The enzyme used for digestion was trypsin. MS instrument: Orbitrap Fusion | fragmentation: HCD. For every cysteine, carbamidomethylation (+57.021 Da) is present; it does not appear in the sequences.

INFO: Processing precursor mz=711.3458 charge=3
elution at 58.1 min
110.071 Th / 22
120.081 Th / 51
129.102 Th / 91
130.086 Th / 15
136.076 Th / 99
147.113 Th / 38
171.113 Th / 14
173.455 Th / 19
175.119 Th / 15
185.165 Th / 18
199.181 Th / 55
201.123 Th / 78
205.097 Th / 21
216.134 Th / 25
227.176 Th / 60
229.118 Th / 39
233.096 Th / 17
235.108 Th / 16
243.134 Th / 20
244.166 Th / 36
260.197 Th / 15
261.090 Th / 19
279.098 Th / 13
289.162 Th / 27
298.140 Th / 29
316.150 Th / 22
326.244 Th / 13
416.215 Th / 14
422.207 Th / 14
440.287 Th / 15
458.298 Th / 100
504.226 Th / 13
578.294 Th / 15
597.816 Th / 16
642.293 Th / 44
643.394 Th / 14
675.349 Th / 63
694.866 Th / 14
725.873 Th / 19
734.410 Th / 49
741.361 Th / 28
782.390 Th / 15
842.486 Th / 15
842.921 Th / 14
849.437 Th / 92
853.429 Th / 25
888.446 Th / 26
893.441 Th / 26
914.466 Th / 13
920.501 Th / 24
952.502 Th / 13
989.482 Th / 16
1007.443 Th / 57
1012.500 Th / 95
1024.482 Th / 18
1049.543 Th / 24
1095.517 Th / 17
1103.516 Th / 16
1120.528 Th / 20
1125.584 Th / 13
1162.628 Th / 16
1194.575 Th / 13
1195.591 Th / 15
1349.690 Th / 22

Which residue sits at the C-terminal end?
K, lysine.

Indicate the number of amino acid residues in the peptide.
18 residues long.

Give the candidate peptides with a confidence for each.
#1 SKAETFNNDLYDFEPTLK [0.99]

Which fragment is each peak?
120.081	immonium F
129.102	y1-H2O
130.086	y1-NH3
136.076	immonium Y
147.113	y1
201.123	int DL-CO
216.134	b2
229.118	int DL
260.197	y2
279.098	int YD
416.215	b4
440.287	y4-H2O
458.298	y4
504.226	b9(2+)
734.410	y6
849.437	y7
1007.443	b9
1012.500	y8
1120.528	b10
1125.584	y9